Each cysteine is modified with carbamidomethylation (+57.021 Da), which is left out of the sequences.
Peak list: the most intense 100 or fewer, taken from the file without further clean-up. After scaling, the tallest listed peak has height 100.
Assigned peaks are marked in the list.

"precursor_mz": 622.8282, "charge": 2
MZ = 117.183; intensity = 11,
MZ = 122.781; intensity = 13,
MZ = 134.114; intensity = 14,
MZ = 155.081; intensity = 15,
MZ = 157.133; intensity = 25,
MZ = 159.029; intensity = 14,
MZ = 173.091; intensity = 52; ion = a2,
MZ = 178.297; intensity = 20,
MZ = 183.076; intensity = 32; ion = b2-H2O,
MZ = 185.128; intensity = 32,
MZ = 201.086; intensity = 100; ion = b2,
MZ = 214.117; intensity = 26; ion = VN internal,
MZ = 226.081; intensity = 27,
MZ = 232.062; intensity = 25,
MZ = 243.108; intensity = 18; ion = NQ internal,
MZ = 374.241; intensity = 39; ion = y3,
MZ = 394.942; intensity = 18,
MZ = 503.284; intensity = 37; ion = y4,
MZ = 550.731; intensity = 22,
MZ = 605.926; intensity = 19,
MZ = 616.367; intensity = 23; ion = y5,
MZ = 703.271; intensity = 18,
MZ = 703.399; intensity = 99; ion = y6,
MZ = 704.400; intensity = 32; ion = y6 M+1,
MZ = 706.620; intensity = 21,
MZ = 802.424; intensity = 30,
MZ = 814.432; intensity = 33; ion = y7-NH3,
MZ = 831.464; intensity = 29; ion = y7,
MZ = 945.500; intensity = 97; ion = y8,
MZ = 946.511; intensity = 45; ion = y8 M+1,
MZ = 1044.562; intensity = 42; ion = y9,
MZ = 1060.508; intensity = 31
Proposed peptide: EAVNQSLENLK
Estimated confidence: very strong, 99%
Mods: none; Monoisotopic mass: 1243.6408 Da; Error: +0.8 ppm; Matched intensity: 66%; Bonds covered: 7 of 10; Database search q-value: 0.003; Precursor neutral mass: 1243.642 Da; Stretches of unproven order: E1-A2, N9-K11

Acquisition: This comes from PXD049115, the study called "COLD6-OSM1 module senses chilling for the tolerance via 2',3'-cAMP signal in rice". Sample: Oryza sativa. Experimental condition: material: seedling; genotype: COLD6ind-GFP transgenic; treatment: chilling 4 °C; time: 1 h chilling, three-leaf stage; extract: anti-GFP co-immunoprecipitation. For digestion, trypsin was used. Run on Orbitrap Fusion Lumos, fragmented with HCD.